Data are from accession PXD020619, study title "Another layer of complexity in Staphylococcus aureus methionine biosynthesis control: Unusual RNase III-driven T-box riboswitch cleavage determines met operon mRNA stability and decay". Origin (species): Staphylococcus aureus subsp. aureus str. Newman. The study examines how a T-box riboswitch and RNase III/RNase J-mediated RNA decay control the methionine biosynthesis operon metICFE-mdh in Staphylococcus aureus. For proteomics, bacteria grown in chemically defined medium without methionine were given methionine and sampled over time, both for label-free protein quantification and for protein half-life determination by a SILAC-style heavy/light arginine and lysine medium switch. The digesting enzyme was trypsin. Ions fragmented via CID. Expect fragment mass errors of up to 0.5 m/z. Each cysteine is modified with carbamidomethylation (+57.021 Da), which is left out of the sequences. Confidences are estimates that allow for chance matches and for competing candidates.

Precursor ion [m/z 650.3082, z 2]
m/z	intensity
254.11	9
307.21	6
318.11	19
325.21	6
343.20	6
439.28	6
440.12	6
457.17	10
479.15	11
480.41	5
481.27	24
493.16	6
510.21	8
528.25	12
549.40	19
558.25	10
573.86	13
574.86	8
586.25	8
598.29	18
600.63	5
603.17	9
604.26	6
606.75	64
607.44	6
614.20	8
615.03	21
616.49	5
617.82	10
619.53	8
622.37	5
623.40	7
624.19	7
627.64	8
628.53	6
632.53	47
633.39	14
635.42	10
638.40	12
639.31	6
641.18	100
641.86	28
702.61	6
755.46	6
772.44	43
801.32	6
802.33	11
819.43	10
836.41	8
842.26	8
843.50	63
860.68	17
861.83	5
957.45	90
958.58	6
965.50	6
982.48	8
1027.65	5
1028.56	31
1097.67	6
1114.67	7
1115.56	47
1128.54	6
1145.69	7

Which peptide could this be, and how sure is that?
- SPSANAQYYYK(+8.01) | high, 99%

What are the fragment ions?
b3-H2O 254.11 | y2 318.11 | b4-H2O 325.21 | b4 343.20 | b5-H2O 439.28 | b5-NH3 440.12 | b5 457.17 | y3 481.27 | b6-H2O 510.21 | b6 528.25 | y9-H2O(2+) 549.40 | y9(2+) 558.25 | y10(2+) 606.75 | b7-H2O 638.40 | p-H2O(2+) 641.18 | y5-NH3 755.46 | y5 772.44 | b8-H2O 801.32 | b8-NH3 802.33 | b8 819.43 | y6 843.50 | y7 957.45 | y7+i 958.58 | b9-NH3 965.50 | b9 982.48 | y8 1028.56 | y9-H2O 1097.67 | y9 1115.56 | b10-NH3 1128.54